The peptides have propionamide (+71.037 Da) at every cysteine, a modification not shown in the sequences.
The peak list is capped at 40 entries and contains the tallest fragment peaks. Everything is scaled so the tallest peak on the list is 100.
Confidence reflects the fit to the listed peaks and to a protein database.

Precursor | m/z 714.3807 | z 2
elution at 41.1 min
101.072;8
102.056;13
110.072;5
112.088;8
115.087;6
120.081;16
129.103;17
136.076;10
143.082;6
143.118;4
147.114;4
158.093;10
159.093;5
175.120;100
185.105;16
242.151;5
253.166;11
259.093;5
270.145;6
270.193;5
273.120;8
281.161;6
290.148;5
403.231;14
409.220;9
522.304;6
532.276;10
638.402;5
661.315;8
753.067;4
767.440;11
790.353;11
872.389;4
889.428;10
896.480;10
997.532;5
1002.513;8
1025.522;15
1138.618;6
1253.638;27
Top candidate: (fo)-RIQLVEEELDR - probable
Modifications: formylation on the N-terminus | Precursor error: +3.7 ppm | Measured neutral mass: 1426.747 Da
Fragment assignments:
101.072;8 [Imm-Q]
102.056;13 [Imm-E]
110.072;5 [?]
112.088;8 [Imm-R-NH3]
115.087;6 [?]
120.081;16 [?]
129.103;17 [?]
136.076;10 [?]
143.082;6 [?]
143.118;4 [?]
147.114;4 [?]
158.093;10 [y1-NH3]
159.093;5 [?]
175.120;100 [y1]
185.105;16 [b1]
242.151;5 [internal-IQ]
253.166;11 [?]
259.093;5 [internal-EE]
270.145;6 [?]
270.193;5 [a2]
273.120;8 [y2-NH3]
281.161;6 [b2-NH3]
290.148;5 [y2]
403.231;14 [y3]
409.220;9 [b3-NH3]
522.304;6 [b4-NH3]
532.276;10 [y4]
638.402;5 [b5]
661.315;8 [y5]
753.067;4 [?]
767.440;11 [b6]
790.353;11 [y6]
872.389;4 [y7-NH3]
889.428;10 [y7]
896.480;10 [b7]
997.532;5 [a8]
1002.513;8 [y8]
1025.522;15 [b8]
1138.618;6 [b9]
1253.638;27 [b10]

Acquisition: The analysed material came from Homo sapiens. Digestion was done with trypsin. The fragmentation method was HCD, and the measurements were made on Orbitrap Fusion.